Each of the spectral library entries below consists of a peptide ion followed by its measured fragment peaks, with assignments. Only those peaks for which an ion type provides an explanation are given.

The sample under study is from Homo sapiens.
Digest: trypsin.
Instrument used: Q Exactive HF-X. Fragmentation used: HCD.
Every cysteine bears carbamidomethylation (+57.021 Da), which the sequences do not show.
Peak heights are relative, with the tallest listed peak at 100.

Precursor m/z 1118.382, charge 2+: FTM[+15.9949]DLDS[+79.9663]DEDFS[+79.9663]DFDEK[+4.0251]
201.125 16 int DL-CO
221.129 34 a2+
229.120 25 int DL
249.093 15 int TM[+15.9949]
249.124 31 b2+
262.170 38 y2-H2O+
263.071 44 int M[+15.9949]D
280.182 66 y2+
364.117 26 int TM[+15.9949]D
376.155 22 int M[+15.9949]DL
378.148 23 b3-H2O+
395.210 48 y3+
396.158 18 b3+
477.204 15 int TM[+15.9949]DL
493.180 24 b4-H2O+
511.186 80 b4+
542.278 55 y4+
596.276 32 a5+
624.270 30 b5+
657.305 30 y5+
726.331 59 y6-H3PO4+
739.296 18 b6+
824.305 28 y6+
873.394 100 y7-H3PO4+
988.416 77 y8-H3PO4+
1086.376 22 prec-CH4SO++
1232.490 26 y10-H3PO4+
1514.513 51 y12-H3PO4+
1627.609 26 y13-H3PO4+
How sure: 99%

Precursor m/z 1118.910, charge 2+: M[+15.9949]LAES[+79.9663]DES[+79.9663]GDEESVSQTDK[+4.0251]
233.132 54 a2+
261.127 64 b2+
266.165 16 y2+
268.166 10 b3-CH4SO+
332.165 45 b3+
367.212 33 y3+
461.207 13 b4+
495.273 15 y4+
582.306 100 y5+
645.261 8 b6-H3PO4+
681.375 21 y6+
768.408 49 y7+
774.305 9 b7-H3PO4+
897.446 18 y8+
939.867 8 y17-H3PO4++
1026.493 26 y9+
1141.514 10 y10+
1198.552 23 y11+
1267.568 16 y12-H3PO4+
1365.540 14 y12+
1396.594 18 y13-H3PO4+
1494.595 8 y13+
1511.636 10 y14-H3PO4+
1678.616 11 y15-H3PO4+
How sure: 99%

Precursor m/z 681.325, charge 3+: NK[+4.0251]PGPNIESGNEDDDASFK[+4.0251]
212.104 18 int PN
229.161 17 b2-H2O+
230.144 68 b2-NH3+
230.181 49 int K[+4.0251]P
247.171 33 b2+
298.207 37 y2+
366.178 49 int PGPN
385.242 47 y3+
456.277 54 y4+
479.264 54 int PGPNI
571.306 32 y5+
595.318 19 b6-NH3+
608.309 54 int PGPNIE
612.342 77 b6+
686.331 55 y6+
708.398 14 b7-NH3+
725.431 46 b7+
801.359 100 y7+
854.474 29 b8+
898.403 31 y17++
912.393 25 y8-H2O+
930.398 52 y8+
998.527 17 b10+
1044.440 38 y9+
1101.465 53 y10+
1188.500 91 y11+
1299.521 17 y12-H2O+
1300.512 23 y12-NH3+
1317.540 35 y12+
How sure: 99%

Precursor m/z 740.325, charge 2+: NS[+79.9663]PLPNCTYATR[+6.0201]
211.144 3 int PL
212.103 2 int PN
281.125 13 b3-H3PO4+
282.049 4 b2+
282.185 2 y2+
353.224 2 y3+
394.209 10 b4-H3PO4+
464.191 5 a4+
486.223 2 y8-NH3++
492.185 1 b4+
494.734 23 y8++
516.288 3 y4+
551.276 1 y9++
599.802 3 y10++
617.337 3 y5+
691.334 15 prec-H3PO4++
777.367 5 y6+
891.411 6 y7+
970.442 2 y8-H2O+
971.438 4 y8-NH3+
988.462 100 y8+
1101.544 9 y9+
1198.596 6 y10+
How sure: 99%